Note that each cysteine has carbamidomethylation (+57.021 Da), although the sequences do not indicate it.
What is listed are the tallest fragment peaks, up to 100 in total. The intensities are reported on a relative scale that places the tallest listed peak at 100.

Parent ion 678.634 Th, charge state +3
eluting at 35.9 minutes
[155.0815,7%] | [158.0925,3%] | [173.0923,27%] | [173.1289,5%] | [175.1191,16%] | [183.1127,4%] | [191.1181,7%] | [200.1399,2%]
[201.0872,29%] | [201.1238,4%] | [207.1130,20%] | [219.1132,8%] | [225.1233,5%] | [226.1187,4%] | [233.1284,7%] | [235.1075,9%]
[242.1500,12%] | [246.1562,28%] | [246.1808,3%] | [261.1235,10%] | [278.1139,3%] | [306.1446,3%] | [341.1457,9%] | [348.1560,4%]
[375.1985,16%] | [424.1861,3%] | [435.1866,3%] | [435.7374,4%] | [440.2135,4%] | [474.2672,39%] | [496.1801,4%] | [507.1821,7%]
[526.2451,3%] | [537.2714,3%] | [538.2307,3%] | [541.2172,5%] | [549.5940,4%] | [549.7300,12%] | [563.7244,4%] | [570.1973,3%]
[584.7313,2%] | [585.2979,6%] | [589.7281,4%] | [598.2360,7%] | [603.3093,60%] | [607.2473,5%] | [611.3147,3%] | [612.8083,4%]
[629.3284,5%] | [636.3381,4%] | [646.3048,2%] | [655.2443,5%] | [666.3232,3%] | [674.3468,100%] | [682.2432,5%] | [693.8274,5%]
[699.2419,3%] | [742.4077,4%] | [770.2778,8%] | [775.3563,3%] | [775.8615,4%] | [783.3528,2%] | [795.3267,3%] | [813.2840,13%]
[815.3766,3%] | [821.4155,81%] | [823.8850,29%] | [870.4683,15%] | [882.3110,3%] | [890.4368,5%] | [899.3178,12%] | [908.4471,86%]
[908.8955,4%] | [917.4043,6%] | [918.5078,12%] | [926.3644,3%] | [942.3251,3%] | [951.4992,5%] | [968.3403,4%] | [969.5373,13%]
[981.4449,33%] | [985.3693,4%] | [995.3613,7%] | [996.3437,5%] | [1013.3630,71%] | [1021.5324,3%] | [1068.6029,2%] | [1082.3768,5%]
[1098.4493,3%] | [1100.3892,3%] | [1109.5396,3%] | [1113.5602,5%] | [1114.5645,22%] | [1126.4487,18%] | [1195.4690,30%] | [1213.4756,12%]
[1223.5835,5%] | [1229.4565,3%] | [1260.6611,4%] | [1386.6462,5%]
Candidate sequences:
* AEMGEHDENISFAEVEAR [very strong, 99%]
Molecular formula: C84H128N24O33S | Cleavages seen: 13 of 17 | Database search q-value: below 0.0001 | Protein match: Phosphoribosylaminoimidazole-succinocarboxamide synthase (purC, Q0KE53) | Location: 157-174 | Taxon: Cupriavidus necator | Residues the ladder does not order: A1-E2, M3-H6
Matched peaks: y1-NH3+ at 158.0925, a2+ at 173.0923, int IS-CO at 173.1289, y1+ at 175.1191, int IS-H2O at 183.1127, int FA-CO at 191.1181, b2+ at 201.0872, int IS at 201.1238, int SF-CO at 207.1130, int FA at 219.1132, int SF at 235.1075, y2+ at 246.1562, int SFA at 306.1446, int FAE at 348.1560, y3+ at 375.1985, int SFAE at 435.1866, y4+ at 474.2672, int HDEN at 496.1801, b9++ at 507.1821, b10++ at 563.7244, y5-H2O+ at 585.2979, b11-H2O++ at 598.2360, y5+ at 603.3093, b11++ at 607.2473, b6+ at 655.2443, y6+ at 674.3468, b7+ at 770.2778, y7+ at 821.4155, y8-H2O+ at 890.4368, b8+ at 899.3178, y8+ at 908.4471, y16-NH3++ at 908.8955, y16++ at 917.4043, a9+ at 985.3693, b9-H2O+ at 995.3613, b9-NH3+ at 996.3437, b9+ at 1013.3630, y9+ at 1021.5324, a10+ at 1098.4493, b10+ at 1126.4487, b11-H2O+ at 1195.4690, b11+ at 1213.4756
Further peaks fit a co-eluting peptide: KVGADASLQVVPYYNKPTQEGMYR, charge 4, m/z 679.35; its peaks: y4+ at 526.2451, b7+ at 629.3284, b8+ at 742.4077, b9+ at 870.4683, b10+ at 969.5373, y8+ at 981.4449, b11+ at 1068.6029, y9+ at 1109.5396, y10+ at 1223.5835, y11+ at 1386.6462

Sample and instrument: The sample was prepared from Cupriavidus necator H16. Conditions of this sample: strain: H16 (DSM 428); genome: GCA_000009285.2; material: whole cells; setting: chemostat steady state; medium: minimal medium, ammonium limitation (fructose carbon source); dilution rate: 0.25 per hour. Enzymatic digestion was performed using trypsin. Spectra were recorded on Q Exactive HF using HCD fragmentation.